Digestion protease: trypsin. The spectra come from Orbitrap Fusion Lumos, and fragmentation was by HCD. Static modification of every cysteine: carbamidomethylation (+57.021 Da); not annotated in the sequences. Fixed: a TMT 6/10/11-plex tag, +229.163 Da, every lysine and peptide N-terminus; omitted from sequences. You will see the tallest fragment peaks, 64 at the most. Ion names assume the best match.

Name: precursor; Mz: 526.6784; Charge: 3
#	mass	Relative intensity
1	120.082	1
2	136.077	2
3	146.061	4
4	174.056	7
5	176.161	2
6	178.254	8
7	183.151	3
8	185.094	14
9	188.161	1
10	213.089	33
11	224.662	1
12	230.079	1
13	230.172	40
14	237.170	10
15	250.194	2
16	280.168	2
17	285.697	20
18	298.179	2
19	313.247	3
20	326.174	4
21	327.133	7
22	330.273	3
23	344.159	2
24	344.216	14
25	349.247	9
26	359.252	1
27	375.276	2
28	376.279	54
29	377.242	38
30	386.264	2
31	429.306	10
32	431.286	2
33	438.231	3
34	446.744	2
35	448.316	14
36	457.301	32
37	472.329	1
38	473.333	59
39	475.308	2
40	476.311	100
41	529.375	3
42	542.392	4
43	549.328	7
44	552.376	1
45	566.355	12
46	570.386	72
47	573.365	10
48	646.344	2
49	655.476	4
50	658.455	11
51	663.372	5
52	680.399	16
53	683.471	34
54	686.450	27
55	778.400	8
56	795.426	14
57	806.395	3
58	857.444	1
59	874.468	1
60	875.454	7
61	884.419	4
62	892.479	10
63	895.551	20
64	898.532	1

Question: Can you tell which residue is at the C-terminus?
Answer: Lysine, written K.

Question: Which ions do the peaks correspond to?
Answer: 185.094 PD-CO internal, 213.089 PD internal, 230.172 whole tag, 237.170 y2++, 285.697 y3++, 326.174 IPD internal, 344.216 b1, 359.252 y1-NH3, 376.279 y1, 429.306 a2, 457.301 b2, 473.333 y2, 542.392 a3, 552.376 b3-H2O, 570.386 b3, 655.476 a4, 683.471 b4, 895.551 b6

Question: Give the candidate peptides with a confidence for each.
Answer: {"NILIPDLPPK": "very high"}

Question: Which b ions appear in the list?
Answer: b1, b2, b3, b4 and b6.

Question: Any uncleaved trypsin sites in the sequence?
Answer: None.

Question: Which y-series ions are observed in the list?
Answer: y1, y2 and y3.